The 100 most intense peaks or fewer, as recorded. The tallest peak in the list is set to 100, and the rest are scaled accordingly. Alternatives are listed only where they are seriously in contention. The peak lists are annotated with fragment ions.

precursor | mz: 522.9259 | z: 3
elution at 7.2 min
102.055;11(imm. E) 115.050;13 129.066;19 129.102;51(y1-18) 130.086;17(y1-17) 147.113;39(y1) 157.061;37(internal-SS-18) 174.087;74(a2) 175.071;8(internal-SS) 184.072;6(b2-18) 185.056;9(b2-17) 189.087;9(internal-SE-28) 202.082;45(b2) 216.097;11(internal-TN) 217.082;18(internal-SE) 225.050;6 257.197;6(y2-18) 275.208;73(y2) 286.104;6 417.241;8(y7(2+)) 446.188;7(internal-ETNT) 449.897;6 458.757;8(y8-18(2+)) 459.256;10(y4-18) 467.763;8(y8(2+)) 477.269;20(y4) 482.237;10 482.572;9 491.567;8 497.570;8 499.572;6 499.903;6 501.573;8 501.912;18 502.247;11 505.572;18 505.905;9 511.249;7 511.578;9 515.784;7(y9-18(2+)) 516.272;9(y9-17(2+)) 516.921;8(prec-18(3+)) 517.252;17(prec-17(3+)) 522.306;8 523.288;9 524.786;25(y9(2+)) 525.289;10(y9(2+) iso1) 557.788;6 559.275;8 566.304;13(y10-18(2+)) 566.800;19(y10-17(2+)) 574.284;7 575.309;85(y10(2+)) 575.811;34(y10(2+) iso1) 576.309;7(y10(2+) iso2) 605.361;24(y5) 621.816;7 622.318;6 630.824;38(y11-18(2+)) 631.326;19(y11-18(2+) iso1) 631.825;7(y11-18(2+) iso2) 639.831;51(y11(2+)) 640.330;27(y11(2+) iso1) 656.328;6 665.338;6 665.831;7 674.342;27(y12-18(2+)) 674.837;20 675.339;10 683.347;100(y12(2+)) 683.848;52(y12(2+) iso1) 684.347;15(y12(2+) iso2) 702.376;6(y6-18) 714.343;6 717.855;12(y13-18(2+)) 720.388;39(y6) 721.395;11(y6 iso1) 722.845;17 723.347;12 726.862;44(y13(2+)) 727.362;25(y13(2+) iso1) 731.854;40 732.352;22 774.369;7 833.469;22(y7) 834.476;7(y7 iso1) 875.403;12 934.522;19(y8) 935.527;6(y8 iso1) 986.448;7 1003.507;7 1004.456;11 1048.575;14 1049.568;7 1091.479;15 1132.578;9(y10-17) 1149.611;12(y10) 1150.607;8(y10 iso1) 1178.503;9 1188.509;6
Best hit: NSSETNTLDKSDKK
Assignment confidence: secure
Mods: none
Formula: C62H107N19O28
Monoisotopic mass: 1565.7533 Da
Share of listed intensity explained: 73%
Cleavages seen: 12 of 13
Species: Akkermansia muciniphila
Order taken from the database: S11-D12

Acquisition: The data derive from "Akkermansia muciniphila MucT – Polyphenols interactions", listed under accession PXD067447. The sample was obtained from Akkermansia muciniphila ATCC BAA-835. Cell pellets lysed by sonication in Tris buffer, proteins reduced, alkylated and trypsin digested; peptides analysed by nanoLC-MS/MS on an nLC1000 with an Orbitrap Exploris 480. Sample conditions: strain: MucT (ATCC BAA-835); material: cells; medium: basal medium; treatment: vehicle control; time: 21 h. The peptides result from digestion with trypsin. Acquisition details: instrument Orbitrap Exploris 480, fragmentation HCD.